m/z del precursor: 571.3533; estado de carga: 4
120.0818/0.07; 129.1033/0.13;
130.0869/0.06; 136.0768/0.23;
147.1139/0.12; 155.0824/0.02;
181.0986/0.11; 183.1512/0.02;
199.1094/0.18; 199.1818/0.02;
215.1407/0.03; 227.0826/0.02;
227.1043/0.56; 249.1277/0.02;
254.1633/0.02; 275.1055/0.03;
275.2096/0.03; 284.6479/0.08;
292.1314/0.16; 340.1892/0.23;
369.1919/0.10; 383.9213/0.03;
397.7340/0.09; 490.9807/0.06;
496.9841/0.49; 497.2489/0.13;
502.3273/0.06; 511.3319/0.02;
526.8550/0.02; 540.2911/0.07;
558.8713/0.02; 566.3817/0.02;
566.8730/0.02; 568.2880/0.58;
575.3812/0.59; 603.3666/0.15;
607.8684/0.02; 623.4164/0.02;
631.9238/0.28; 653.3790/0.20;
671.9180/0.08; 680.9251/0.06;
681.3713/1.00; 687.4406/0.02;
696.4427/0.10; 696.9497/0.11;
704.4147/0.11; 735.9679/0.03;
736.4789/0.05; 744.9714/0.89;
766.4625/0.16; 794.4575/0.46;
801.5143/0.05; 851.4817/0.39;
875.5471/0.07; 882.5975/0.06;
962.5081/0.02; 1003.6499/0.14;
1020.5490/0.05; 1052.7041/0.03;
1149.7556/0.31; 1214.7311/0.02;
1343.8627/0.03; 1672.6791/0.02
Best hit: RPDQALLPELPGLGLRAPLKK
Estimated probability: 99%
Mods: none
Chemical formula: C104H180N30O27
Theoretical neutral mass: 2281.3634 Da
Explained intensity: 78%
Bonds covered: 13 of 20
Measured neutral mass: 2281.384 Da
Order taken from the database: R1-P2, G12-L13, G14-L19
Matched peaks: y1-H2O at 129.1033; y1-NH3 at 130.0869; y1 at 147.1139; internal PG at 155.0824; internal PE-CO at 199.1094; internal PE at 227.1043; b4^2+ at 249.1277; b2 at 254.1633; y2 at 275.2096; b5^2+ at 284.6479; internal LPE at 340.1892; b3 at 369.1919; y11^3+ at 383.9213; b7^2+ at 397.7340; y14^3+ at 496.9841; b4 at 497.2489; y10^2+ at 526.8550; a5 at 540.2911; y11-NH3^2+ at 566.8730; b5 at 568.2880; y11^2+ at 575.3812; y12-NH3^2+ at 623.4164; y12^2+ at 631.9238; a6 at 653.3790; b6 at 681.3713; y13-H2O^2+ at 687.4406; y13^2+ at 696.4427; y13^2+ iso1 at 696.9497; y14-H2O^2+ at 735.9679; y14^2+ at 744.9714; a7 at 766.4625; b7 at 794.4575; y15^2+ at 801.5143; y8 at 882.5975; b9 at 1020.5490; y10 at 1052.7041; y11 at 1149.7556

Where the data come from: The sample was obtained from Homo sapiens. Protease for the digest: trypsin. Fragmentation was done with HCD.